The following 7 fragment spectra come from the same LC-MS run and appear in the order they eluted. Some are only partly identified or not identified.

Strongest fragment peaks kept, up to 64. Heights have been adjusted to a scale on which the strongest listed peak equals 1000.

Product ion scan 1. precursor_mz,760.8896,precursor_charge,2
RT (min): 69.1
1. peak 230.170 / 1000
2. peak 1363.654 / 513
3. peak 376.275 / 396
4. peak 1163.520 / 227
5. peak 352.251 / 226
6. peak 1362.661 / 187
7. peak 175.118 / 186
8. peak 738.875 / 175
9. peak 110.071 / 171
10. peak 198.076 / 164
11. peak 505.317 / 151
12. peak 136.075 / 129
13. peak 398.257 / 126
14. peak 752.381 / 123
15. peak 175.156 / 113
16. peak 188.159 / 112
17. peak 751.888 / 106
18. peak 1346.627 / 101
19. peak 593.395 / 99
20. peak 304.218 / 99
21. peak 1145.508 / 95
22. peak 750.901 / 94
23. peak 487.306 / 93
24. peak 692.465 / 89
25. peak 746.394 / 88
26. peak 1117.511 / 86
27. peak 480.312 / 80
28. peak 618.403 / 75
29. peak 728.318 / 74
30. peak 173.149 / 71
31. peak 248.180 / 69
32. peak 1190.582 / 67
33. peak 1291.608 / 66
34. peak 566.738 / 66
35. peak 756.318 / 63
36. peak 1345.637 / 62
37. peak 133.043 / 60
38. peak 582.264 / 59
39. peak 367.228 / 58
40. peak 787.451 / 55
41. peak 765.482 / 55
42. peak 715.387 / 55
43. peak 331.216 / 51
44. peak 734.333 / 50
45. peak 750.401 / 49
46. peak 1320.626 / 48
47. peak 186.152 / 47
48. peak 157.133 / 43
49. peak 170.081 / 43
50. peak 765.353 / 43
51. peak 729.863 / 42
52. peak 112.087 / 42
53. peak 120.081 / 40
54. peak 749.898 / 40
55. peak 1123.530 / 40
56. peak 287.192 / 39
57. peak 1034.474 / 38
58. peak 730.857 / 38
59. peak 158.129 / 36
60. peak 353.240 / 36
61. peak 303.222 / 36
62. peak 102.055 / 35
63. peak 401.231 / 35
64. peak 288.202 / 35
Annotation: y1 376.275 | y2 505.317 | y7 1190.582 | b1 331.216 | b4 756.318 | b7 1145.508 | y2-H2O 487.306 | a1 303.222 | a4 728.318 | a7 1117.511 | p-H2O++ 751.888 | p-NH3++ 752.381 | immonium E 102.055 | immonium F 120.081 | immonium C(cam) 133.043 | cleaved tag 230.170
Proposed peptide: [TMT6plex]-TNC[Carbamidomethyl]ELFEK[TMT6plex] with a sodium ion in place of a proton (+21.982 Da); the site is not settled (confidence 90%)
Species: Felis catus

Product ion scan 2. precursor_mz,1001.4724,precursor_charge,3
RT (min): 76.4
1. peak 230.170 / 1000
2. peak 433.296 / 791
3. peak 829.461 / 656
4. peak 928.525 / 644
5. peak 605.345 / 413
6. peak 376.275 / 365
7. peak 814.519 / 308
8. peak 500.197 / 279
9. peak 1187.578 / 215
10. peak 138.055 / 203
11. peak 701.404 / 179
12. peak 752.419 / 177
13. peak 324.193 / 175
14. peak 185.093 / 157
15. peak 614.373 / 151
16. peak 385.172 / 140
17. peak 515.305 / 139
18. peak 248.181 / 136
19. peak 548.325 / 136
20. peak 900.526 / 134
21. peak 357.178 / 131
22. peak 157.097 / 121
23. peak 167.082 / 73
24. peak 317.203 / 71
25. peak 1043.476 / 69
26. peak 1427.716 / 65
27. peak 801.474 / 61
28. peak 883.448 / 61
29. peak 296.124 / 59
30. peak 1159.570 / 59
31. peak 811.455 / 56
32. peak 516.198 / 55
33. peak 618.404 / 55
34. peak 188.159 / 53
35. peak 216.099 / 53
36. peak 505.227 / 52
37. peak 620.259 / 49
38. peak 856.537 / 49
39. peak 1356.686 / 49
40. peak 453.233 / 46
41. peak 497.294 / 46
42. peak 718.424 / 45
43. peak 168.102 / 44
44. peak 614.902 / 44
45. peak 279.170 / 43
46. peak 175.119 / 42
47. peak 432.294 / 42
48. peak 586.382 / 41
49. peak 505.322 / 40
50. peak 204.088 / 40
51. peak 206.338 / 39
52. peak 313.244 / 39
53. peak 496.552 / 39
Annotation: y1 376.275 | y2 433.296 | y3 548.325 | y4 605.345 | y5 752.419 | b1 317.203 | b3 515.305 | b4 614.373 | b5 701.404 | b6 829.461 | b7 928.525 | b12 1427.716 | b3-H2O 497.294 | b6-H2O 811.455 | internal PS-CO 157.097 | internal PS-H2O 167.082 | internal PS 185.093 | internal SQ 216.099 | internal PSAE 385.172 | internal PSAED 500.197 | cleaved tag 230.170
Proposed peptide: [TMT6plex]-SPTVSQVPSAEDPSESDC[Carbamidomethyl]M[Oxidation]FGN[Deamidated]GK[TMT6plex] as its M+1 isotope (confidence 90%)
Share of listed intensity explained: 69% | Species: Felis catus

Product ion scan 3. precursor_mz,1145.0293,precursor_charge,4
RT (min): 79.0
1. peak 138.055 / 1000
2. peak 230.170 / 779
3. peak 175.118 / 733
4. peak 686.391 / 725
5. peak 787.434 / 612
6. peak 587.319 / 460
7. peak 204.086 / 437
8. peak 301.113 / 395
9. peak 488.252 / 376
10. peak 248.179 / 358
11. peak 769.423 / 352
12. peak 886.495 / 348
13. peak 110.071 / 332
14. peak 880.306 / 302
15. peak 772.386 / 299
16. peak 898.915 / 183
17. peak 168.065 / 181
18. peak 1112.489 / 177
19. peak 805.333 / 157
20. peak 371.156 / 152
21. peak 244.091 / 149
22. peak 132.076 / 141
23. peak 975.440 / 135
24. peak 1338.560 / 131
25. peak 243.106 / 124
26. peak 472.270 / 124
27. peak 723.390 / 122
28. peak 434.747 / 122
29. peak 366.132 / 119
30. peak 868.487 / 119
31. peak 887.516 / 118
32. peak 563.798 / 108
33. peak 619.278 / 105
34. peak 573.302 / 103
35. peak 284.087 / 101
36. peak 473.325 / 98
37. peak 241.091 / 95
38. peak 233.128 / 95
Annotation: y1 175.118 | y4 619.278 | y6 805.333 | y8 975.440 | y9 1112.489 | y15++ 898.915 | y23++ 1338.560 | b2 488.252 | b3 587.319 | b4 686.391 | b5 787.434 | b6 886.495 | b5-H2O 769.423 | b6-H2O 868.487 | internal NQ 243.106 | internal DQ 244.091 | internal DQG 301.113 | internal PTGD 371.156 | immonium H 110.071 | cleaved tag 230.170
Proposed peptide: [TMT6plex]-EEVVTVGNSVDQGLNQPTGDSC[Carbamidomethyl]FDPYTVSHHAVGEEWER as its M+3 isotope (confidence 70%) / [TMT6plex]-EEVVTVGNSVDQGLN[Deamidated]QPTGDSC[Carbamidomethyl]FDPYTVSHHAVGEEWER as its M+2 isotope (confidence 10%)
The 1 Da shift has two readings: isotope or deamidation.

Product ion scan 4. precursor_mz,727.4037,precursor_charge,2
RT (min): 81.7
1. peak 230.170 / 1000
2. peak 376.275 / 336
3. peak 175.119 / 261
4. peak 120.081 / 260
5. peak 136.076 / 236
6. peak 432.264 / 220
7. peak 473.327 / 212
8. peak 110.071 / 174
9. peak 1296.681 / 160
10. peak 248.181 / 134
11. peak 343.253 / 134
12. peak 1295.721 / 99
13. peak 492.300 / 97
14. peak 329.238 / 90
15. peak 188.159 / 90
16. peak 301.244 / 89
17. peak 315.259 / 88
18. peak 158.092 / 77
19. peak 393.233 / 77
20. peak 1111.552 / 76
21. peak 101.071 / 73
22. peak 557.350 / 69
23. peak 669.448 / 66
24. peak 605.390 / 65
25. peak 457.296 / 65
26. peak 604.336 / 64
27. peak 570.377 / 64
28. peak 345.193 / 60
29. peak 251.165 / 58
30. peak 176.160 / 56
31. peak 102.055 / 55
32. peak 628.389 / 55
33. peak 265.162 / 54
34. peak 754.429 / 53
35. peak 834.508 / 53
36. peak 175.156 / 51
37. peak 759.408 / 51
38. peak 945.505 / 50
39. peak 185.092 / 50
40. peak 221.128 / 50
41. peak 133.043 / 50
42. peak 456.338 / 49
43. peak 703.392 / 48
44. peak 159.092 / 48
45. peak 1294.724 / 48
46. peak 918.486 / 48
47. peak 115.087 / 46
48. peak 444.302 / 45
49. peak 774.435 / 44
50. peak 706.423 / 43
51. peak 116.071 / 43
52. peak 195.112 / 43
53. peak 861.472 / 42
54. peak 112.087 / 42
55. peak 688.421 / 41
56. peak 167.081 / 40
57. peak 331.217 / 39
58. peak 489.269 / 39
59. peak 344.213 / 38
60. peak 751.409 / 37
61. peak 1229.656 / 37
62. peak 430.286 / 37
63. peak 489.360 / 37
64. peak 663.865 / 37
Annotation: y1 175.119 | y7 751.409 | y10 1111.552 | b1 343.253 | b2 444.302 | b3 604.336 | b4 703.392 | b5 774.435 | b6 861.472 | b7 918.486 | y1-NH3 158.092 | a1 315.259 | immonium R-NH3 112.087 | immonium F 120.081 | immonium C(cam) 133.043 | cleaved tag 230.170
Proposed peptide: [TMT6plex]-LTC[Carbamidomethyl]VASGLTFR (confidence 75%)

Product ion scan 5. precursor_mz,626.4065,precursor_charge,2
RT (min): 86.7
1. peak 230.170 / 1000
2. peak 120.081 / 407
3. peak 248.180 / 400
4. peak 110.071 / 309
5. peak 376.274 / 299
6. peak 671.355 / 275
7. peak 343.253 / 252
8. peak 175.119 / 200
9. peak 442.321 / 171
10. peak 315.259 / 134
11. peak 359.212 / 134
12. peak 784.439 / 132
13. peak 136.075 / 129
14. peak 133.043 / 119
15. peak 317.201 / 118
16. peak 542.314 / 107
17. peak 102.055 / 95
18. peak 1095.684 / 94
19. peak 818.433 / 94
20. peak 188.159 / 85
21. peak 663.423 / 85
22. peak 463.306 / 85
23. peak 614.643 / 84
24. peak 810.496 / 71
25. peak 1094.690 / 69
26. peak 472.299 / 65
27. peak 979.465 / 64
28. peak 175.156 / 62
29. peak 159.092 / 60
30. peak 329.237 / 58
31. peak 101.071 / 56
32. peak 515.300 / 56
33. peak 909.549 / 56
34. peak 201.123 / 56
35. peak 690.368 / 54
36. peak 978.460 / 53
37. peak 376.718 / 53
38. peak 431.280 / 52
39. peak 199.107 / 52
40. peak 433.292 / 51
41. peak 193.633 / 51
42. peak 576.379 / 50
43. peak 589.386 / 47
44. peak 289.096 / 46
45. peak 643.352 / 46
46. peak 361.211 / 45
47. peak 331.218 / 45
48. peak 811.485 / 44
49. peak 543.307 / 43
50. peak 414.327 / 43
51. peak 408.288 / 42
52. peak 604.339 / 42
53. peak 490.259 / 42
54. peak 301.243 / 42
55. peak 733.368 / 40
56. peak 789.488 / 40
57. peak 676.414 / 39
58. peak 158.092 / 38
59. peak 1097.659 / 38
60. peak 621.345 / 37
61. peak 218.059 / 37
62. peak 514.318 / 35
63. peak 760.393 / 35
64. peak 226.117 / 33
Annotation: y1 376.274 | y2 463.306 | y4 663.423 | y5 810.496 | y6 909.549 | b1 343.253 | b2 442.321 | b3 589.386 | b4 676.414 | a1 315.259 | a2 414.327 | immonium F 120.081 | cleaved tag 230.170
Proposed peptide: [TMT6plex]-LVFSLSK[TMT6plex] (confidence 98%)
Share of listed intensity explained: 40% | Species: Felis catus

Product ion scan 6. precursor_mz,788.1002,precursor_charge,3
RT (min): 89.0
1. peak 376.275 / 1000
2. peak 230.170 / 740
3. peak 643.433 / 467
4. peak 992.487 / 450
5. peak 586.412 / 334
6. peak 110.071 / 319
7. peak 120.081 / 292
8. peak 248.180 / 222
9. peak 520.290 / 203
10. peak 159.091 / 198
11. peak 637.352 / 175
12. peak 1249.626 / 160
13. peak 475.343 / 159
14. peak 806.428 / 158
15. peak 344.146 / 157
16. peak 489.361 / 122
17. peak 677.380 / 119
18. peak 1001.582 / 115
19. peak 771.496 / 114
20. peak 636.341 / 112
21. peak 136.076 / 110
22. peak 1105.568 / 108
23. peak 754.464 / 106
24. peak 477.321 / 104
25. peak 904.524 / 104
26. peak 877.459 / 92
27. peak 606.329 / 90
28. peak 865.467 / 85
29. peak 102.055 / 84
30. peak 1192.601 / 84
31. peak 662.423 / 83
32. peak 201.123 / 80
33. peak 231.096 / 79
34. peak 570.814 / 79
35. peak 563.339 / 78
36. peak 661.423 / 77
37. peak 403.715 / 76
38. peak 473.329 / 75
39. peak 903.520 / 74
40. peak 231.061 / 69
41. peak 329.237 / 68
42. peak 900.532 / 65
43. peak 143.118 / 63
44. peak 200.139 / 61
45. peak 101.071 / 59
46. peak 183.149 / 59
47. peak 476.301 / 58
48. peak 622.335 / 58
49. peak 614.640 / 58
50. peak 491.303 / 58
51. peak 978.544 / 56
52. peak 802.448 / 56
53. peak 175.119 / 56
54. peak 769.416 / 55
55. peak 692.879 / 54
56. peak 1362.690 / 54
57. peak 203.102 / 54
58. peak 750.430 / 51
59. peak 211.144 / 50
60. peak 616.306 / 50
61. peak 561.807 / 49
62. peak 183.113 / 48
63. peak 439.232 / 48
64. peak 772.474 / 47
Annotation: y1 376.275 | y2 477.321 | y3 637.352 | y4 750.430 | y5 865.467 | y6 978.544 | b7++ 520.290 | b8++ 570.814 | b9++ 636.341 | b10++ 692.879 | b8-H2O++ 561.807 | immonium Q 101.071 | immonium E 102.055 | cleaved tag 230.170
Proposed peptide: [TMT6plex]-RPQEALN[Deamidated]TMILDIC[Carbamidomethyl]TK[TMT6plex] (confidence 85%) / [TMT6plex]-RPQ[Deamidated]EALNTMILDIC[Carbamidomethyl]TK[TMT6plex] (confidence 10%)
Positional isomers that this scan does not fully resolve.
Share of listed intensity explained: 33% | Species: Felis catus

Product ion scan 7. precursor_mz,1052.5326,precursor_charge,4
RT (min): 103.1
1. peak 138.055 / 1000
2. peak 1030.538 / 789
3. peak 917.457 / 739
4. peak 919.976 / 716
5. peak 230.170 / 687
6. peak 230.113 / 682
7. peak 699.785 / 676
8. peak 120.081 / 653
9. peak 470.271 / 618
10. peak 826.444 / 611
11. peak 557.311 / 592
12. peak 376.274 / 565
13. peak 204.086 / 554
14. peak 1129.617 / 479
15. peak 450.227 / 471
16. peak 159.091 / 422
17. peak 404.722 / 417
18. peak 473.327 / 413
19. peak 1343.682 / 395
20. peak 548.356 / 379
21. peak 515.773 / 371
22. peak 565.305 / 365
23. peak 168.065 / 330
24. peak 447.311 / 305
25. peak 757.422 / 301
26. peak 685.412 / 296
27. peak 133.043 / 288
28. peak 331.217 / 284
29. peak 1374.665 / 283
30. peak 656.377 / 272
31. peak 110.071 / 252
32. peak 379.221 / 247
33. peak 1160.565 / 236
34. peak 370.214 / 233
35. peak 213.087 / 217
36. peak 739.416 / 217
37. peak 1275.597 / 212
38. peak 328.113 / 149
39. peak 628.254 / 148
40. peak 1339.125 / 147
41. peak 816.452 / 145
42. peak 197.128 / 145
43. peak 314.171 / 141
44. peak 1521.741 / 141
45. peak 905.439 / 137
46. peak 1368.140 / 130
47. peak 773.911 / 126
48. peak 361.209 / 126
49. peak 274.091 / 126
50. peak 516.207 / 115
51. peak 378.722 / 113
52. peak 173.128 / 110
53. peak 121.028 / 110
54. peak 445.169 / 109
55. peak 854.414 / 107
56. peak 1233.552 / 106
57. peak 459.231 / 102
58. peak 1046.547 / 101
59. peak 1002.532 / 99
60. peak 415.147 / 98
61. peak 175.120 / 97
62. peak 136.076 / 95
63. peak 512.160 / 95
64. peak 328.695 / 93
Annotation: y1 376.274 | y2 447.311 | y3 548.356 | y4 685.412 | y5 816.452 | y7 1046.547 | y8 1160.565 | y9 1275.597 | y10 1374.665 | y11 1521.741 | y12++ 854.414 | b1 331.217 | b3 557.311 | b4 656.377 | b5 757.422 | b6 917.457 | b7 1030.538 | b8 1129.617 | b10 1343.682 | b5-H2O 739.416 | immonium H 110.071 | immonium F 120.081 | immonium C(cam) 133.043 | immonium W 159.091 | cleaved tag 230.170
Proposed peptide: [TMT6plex]-TPEVTC[Carbamidomethyl]LVVDLGP[Oxidation]DDSNVQITWFVDNTEMHTAK[TMT6plex] as its M+1 isotope (confidence 70%) / [TMT6plex]-TPEVTC[Carbamidomethyl]LVVDLGPDDSNVQITW[Oxidation]FVDNTEMHTAK[TMT6plex] as its M+1 isotope (confidence 15%)
Positional isomers that this scan does not fully resolve.
Species: Felis catus

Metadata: Sample organism: Felis catus. The study looks for serum protein biomarkers of feline primary cardiomyopathy with congestive heart failure. Serum from cats with cardiomyopathy and congestive heart failure, cats with asymptomatic cardiomyopathy and healthy cats was compared by TMT-based quantitative proteomics. Each run is a TMT sixplex pool of five samples plus a pooled internal standard. The sample: material: serum. Cleaved with trypsin. Analysis was carried out on Q Exactive.